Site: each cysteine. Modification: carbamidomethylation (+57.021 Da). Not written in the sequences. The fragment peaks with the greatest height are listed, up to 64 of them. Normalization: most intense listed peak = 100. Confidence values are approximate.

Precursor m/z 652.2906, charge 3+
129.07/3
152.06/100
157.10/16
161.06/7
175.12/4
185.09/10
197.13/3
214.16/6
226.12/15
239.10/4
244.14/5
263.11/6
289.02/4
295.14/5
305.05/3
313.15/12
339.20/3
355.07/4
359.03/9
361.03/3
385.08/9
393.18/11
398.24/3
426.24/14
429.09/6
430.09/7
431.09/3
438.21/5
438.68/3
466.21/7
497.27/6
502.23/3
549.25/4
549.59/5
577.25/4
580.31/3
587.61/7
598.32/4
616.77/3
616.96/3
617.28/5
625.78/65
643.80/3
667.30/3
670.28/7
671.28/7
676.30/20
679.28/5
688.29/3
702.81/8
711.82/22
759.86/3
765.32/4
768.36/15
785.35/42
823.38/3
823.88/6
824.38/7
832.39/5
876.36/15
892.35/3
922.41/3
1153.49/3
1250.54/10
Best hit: SPQLATP[Oxidation]GSSHPGEEECR
How sure: 30%
Not ruled out: SPQLATPGSSH[Oxidation]PGEEECR (confidence 5%)
The fragments leave the site open.
Observed mass: 1953.850 Da
Peak assignments for the leading candidate: 157.10 is a2, 175.12 is y1, 185.09 is b2, 295.14 is b3-H2O, 313.15 is b3, 398.24 is a4, 426.24 is b4, 438.68 is y7++, 497.27 is b5, 580.31 is b6-H2O, 598.32 is b6, 670.28 is y12-H2O++, 679.28 is y12++, 765.32 is y14++, 876.36 is y7

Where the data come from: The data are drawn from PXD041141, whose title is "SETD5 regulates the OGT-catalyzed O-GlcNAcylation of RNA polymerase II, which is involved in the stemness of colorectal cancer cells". Sampled organism(s): Homo sapiens. Conditions of this sample: strain: HEK293T; material: cells, anti-FLAG immunoprecipitate (SETD5 gel band); genotype: Flag-SETD5 and OGT overexpression; treatment: Thiamet-G (OGA inhibitor); extract: anti-FLAG immunoprecipitation, in-gel tryptic digest. The protein sample was treated with trypsin for digestion. For these measurements the instrument was Orbitrap Fusion Lumos and fragmentation was done by HCD.